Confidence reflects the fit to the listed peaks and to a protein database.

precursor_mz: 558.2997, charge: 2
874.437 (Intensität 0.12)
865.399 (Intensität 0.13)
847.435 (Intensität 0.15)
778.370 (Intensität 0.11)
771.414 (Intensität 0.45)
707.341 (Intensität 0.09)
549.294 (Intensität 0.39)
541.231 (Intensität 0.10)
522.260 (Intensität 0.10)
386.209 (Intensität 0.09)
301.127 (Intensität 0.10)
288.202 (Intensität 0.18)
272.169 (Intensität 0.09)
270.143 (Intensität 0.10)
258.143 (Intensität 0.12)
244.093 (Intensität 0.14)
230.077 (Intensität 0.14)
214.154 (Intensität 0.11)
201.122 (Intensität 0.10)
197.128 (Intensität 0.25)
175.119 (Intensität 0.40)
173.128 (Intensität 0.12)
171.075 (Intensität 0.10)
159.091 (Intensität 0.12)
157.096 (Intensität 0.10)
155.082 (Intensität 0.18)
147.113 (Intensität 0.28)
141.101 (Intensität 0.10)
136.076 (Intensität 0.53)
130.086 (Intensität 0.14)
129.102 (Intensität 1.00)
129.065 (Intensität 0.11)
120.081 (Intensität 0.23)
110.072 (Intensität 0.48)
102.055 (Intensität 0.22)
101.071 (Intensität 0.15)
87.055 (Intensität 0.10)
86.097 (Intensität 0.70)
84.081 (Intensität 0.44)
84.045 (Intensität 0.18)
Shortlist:
- QLEQEVLEK [fairly high]
Modified residues: none
Chemical formula: C48H82N12O18
Calculated monoisotopic mass: 1114.5870 Da
Mass error: -1.9 ppm
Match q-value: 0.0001
Precursor neutral mass: 1114.585 Da
Marked peaks: 84.045 immonium E-H2O, 84.081 immonium K-NH3, 86.097 immonium L/I, 101.071 a1, 102.055 immonium E, 129.102 y1-H2O, 130.086 y1-NH3, 147.113 y1, 214.154 a2, 258.143 y2-H2O, 549.294 precursor-H2O^2+, 874.437 y7

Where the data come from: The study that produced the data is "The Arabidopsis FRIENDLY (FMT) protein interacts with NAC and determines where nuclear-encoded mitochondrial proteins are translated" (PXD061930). Sample origin: Arabidopsis thaliana. Sample details: material: seedlings; time: 8 days growth, 6 h biotin labelling; medium: liquid medium; extract: streptavidin-purified biotinylated proteins, on-bead trypsin digest. The peptides result from digestion with trypsin. MS instrument: Q Exactive Plus.